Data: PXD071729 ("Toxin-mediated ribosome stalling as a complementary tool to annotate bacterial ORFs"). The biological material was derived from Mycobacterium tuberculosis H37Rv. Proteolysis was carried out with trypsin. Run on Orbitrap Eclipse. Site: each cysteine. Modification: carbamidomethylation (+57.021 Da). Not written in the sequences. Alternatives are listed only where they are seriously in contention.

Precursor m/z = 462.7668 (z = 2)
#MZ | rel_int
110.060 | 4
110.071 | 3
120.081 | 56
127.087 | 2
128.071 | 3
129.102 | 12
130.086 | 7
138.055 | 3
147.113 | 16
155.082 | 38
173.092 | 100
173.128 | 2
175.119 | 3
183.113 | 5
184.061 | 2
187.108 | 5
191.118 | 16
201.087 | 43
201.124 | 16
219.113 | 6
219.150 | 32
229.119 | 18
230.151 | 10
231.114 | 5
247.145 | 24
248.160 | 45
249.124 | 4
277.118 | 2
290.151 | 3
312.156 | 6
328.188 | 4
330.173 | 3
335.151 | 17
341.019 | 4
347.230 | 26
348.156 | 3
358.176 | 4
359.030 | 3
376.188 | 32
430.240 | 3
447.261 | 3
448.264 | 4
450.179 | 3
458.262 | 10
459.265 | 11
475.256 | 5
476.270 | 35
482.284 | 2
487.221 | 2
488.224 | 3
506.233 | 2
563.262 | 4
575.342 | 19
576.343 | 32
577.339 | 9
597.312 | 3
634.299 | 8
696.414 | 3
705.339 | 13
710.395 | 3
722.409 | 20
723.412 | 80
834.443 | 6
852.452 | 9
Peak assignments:
immonium H: 110.071
y1+: 175.119
a2+: 201.124
b2+: 229.119
y6+: 696.414
Suggested sequence: DLATHLVR
Confidence: doubtful